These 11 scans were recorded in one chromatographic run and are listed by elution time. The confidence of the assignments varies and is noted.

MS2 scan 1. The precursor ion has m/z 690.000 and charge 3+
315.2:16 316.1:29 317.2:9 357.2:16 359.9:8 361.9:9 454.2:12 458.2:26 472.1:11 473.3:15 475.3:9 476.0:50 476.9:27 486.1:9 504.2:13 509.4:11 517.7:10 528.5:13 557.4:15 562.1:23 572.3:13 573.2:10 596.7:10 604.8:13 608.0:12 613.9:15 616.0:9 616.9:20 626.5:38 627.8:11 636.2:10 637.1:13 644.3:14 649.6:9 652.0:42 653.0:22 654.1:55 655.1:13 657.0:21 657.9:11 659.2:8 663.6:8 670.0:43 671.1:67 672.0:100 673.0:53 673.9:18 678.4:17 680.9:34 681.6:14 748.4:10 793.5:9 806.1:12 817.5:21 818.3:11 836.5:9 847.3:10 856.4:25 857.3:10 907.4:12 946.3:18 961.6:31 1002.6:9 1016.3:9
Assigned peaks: 357.2 [y3], 454.2 [b8++], 458.2 [y4], 616.9 [y11++], 626.5 [b11++], 748.4 [b13++], 806.1 [b14++], 817.5 [y7], 818.3 [y7 iso1], 836.5 [b7], 856.4 [b15++], 907.4 [b8], 946.3 [y8], 961.6 [b17++]
First choice: IHSQIQEASQEEDDTPLK
Reliability: 99%

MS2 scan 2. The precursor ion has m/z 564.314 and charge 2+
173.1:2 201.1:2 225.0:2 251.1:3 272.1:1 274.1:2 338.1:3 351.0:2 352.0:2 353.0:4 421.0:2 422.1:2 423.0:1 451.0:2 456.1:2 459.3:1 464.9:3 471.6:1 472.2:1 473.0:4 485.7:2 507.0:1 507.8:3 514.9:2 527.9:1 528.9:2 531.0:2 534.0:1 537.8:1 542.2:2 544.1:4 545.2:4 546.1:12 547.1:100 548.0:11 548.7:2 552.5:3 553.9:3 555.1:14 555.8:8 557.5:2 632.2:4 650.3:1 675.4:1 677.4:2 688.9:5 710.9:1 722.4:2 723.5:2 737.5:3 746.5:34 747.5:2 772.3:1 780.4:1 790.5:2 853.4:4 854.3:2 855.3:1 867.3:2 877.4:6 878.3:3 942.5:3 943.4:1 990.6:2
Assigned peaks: 251.1 [b2], 555.1 [precursor-H2O++], 677.4 [y5], 877.4 [y7], 878.3 [y7 iso1]
First choice: HLSLPLEYR
Reliability: 75%
Competing matches: HLPLEVTYR (prob. 10%)

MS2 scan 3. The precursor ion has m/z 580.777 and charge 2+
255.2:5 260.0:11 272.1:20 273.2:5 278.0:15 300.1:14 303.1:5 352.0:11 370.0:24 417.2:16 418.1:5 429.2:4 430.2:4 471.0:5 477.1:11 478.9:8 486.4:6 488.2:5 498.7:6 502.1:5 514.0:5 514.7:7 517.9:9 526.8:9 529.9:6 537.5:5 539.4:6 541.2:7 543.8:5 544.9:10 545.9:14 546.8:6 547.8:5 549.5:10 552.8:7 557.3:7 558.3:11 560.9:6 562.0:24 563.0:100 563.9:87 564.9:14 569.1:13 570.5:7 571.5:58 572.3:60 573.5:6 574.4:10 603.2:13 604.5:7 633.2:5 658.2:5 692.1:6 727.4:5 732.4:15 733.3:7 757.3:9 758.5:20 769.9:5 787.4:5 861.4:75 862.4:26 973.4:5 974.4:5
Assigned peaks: 272.1 [a2], 300.1 [b2], 303.1 [y3], 417.2 [y4], 418.1 [y4 iso1], 429.2 [b3], 478.9 [y8-H2O++], 558.3 [b4], 571.5 [precursor-H2O++], 603.2 [y5], 732.4 [y6], 733.3 [y6 iso1], 861.4 [y7], 862.4 [y7 iso1]
First choice: WIEEWNAGR
Reliability: 99%

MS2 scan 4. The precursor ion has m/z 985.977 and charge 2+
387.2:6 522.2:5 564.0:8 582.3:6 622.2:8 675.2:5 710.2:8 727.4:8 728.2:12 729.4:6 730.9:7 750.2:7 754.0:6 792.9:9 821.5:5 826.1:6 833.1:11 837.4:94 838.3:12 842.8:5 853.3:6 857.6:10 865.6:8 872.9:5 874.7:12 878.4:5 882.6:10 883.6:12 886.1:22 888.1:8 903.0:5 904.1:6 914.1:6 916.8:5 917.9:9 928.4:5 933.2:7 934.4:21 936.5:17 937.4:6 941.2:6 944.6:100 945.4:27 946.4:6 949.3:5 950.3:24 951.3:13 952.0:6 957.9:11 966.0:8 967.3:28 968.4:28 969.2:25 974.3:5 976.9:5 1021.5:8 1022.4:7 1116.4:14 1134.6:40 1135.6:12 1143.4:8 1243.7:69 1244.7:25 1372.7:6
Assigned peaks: 522.2 [y4-NH3], 710.2 [b7-H2O], 728.2 [b7], 729.4 [b7 iso1], 837.4 [y7], 838.3 [y7 iso1], 857.6 [y15++], 886.1 [y16++], 950.3 [y8], 951.3 [y8 iso1], 976.9 [precursor-H2O++], 1021.5 [b10], 1134.6 [b11], 1135.6 [b11 iso1], 1243.7 [y11], 1244.7 [y11 iso1], 1372.7 [y12]
First choice: SLGPDEEPPVIPSNNYSR
Reliability: 90%

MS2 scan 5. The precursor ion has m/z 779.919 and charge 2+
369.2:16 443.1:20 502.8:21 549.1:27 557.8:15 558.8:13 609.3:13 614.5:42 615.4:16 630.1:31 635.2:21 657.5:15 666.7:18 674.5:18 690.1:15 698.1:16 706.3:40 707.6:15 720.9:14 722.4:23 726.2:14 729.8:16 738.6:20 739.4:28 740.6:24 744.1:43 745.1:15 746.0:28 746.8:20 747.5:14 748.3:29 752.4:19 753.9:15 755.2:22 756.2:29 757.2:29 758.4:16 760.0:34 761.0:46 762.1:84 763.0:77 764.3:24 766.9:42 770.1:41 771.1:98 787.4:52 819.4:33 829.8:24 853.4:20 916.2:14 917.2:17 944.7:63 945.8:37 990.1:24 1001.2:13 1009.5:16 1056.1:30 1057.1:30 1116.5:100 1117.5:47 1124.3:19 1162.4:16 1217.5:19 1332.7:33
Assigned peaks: 443.1 [b4], 609.3 [b6-H2O or y13++], 635.2 [y7], 666.7 [y14++], 706.3 [y8], 722.4 [b7-H2O], 771.1 [precursor-H2O++], 819.4 [y9], 853.4 [b8], 1116.5 [y12], 1117.5 [y12 iso1], 1217.5 [y13], 1332.7 [y14]
First choice: ILDTPSLLADASSGAK
Reliability: 90%

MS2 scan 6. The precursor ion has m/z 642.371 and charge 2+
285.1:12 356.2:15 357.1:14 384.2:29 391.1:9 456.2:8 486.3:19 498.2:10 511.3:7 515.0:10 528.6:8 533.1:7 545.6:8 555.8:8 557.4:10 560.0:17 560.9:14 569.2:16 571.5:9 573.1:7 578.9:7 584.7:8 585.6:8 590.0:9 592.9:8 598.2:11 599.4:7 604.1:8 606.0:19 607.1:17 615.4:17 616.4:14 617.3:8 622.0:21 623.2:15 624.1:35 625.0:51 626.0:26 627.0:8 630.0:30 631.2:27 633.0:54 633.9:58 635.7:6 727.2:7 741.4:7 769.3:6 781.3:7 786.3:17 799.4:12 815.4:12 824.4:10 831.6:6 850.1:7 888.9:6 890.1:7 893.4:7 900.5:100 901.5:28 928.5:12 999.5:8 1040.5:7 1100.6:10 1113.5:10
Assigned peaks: 285.1 [b3], 356.2 [a4], 384.2 [b4], 391.1 [y3], 557.4 [y10++], 633.0 [precursor-H2O++], 893.4 [b9], 900.5 [y8], 901.5 [y8 iso1], 999.5 [y9], 1040.5 [b10], 1113.5 [y10]
First choice: AVNVPDVVVFPK
Reliability: 95%

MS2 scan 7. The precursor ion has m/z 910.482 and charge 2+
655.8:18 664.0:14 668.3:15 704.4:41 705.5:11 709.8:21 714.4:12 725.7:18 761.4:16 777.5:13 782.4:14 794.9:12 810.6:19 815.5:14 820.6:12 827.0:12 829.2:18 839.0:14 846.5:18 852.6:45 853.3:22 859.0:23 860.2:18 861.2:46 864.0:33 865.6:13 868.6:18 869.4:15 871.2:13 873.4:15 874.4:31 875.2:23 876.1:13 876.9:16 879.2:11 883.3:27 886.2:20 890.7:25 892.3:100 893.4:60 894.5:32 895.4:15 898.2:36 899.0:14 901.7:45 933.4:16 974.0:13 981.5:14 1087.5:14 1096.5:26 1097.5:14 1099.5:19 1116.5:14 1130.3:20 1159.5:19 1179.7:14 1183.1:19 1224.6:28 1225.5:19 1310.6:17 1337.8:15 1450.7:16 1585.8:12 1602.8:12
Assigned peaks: 704.4 [y6], 705.5 [y6 iso1], 761.4 [y13++], 846.5 [y15++], 901.7 [precursor-H2O++], 981.5 [y8], 1096.5 [y9], 1097.5 [y9 iso1], 1099.5 [b10-NH3], 1116.5 [b10], 1224.6 [y10], 1225.5 [y10 iso1], 1337.8 [y11], 1450.7 [y12], 1585.8 [b14-NH3], 1602.8 [b14]
First choice: QAVALLQDNYPEFIAK
Reliability: 99%

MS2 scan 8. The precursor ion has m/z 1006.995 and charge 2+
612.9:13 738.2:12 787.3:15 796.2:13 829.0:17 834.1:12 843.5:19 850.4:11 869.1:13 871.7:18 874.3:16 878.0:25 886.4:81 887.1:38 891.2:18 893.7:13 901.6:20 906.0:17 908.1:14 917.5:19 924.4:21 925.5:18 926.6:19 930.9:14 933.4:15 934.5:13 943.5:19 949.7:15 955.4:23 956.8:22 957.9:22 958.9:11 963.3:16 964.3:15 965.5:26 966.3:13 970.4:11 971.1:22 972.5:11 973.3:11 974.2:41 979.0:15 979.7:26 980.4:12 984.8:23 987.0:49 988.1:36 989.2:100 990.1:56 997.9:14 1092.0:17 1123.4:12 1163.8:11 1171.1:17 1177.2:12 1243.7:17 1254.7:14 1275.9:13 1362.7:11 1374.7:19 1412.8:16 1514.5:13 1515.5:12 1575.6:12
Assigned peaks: 787.3 [b7], 886.4 [y16++], 901.6 [b8], 965.5 [y10], 966.3 [y10 iso1], 997.9 [precursor-H2O++], 1412.8 [y13], 1575.6 [y14]
First choice: GAIPVYWNFNYGAAGDGLK
Reliability: 90%

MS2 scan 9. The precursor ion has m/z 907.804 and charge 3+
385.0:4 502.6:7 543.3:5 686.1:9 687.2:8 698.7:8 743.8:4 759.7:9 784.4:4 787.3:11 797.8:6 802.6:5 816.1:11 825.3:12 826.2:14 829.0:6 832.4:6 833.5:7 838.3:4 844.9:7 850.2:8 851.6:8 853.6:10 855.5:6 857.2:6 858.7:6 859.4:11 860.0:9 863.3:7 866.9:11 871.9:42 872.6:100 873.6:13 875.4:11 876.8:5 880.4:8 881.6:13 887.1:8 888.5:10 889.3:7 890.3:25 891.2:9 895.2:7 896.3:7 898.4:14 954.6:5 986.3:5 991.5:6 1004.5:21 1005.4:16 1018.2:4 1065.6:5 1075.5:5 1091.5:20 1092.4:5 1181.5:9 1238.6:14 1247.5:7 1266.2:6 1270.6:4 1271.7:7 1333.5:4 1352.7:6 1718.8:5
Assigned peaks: 385.0 [b4], 686.1 [b14++], 816.1 [b16++], 832.4 [y7-H2O], 859.4 [b17++], 876.8 [y16++], 890.3 [y8-NH3], 891.2 [y8-NH3 iso1], 1004.5 [y9], 1005.4 [y9 iso1], 1018.2 [b20++], 1065.6 [b21-H2O++], 1091.5 [y10], 1092.4 [y10 iso1], 1181.5 [b23++], 1238.6 [y11], 1352.7 [b14-H2O]
First choice: LSALPVDSEGSSNLLFSPGYIDVNVK
Reliability: 90%

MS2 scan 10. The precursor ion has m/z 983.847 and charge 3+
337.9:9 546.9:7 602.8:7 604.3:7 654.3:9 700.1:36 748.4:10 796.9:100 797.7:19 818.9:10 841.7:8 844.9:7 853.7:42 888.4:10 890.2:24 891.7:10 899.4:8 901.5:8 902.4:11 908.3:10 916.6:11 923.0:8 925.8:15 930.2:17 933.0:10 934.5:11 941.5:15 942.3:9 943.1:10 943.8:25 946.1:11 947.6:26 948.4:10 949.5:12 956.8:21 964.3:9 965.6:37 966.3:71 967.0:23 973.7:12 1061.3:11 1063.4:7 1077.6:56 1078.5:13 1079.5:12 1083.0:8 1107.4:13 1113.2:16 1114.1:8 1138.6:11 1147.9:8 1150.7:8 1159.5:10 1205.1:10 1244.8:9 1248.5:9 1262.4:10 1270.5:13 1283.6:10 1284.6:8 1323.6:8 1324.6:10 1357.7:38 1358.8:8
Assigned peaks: 602.8 [y12++], 654.3 [b7], 700.1 [y14++], 748.4 [y15++], 796.9 [y16++], 853.7 [y17++ or b10], 1077.6 [y21++], 1107.4 [y11], 1113.2 [y22++], 1205.1 [y24++], 1244.8 [b13 or b26-H2O++], 1357.7 [b14], 1358.8 [b14 iso1]
First choice: DLVAAALAAGEFDLPPPPPPPTPAAEEPAK
Reliability: 90%

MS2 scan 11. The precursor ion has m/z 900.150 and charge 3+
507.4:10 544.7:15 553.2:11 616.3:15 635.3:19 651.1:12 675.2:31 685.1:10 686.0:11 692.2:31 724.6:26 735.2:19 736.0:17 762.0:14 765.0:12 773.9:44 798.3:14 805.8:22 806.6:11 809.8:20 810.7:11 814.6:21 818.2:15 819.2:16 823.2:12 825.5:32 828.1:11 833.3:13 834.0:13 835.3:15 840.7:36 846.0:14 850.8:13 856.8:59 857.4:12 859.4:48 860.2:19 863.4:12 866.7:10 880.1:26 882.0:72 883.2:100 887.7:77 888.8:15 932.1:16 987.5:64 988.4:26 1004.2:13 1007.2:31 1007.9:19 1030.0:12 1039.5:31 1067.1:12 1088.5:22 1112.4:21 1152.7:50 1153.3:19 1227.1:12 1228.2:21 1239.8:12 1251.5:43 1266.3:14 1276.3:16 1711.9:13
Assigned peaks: 544.7 [y10++], 635.3 [y5], 675.2 [b12++], 692.2 [y6], 724.6 [b13++], 765.0 [y14-H2O++], 773.9 [y14++], 805.8 [b14++], 856.8 [b15++], 987.5 [y9], 988.4 [y9 iso1], 1004.2 [b18++], 1039.5 [b9], 1088.5 [y10], 1152.7 [b10], 1251.5 [y11], 1711.9 [b15]
First choice: LLIDNVEELLPVVYTPVVGEAC[+57.0215]QK
Reliability: 90%

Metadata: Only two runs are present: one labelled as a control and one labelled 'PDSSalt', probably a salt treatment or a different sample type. The proteins had been digested by trypsin. The experiment used CID for fragmentation. Fragment tolerance: 0.5 m/z.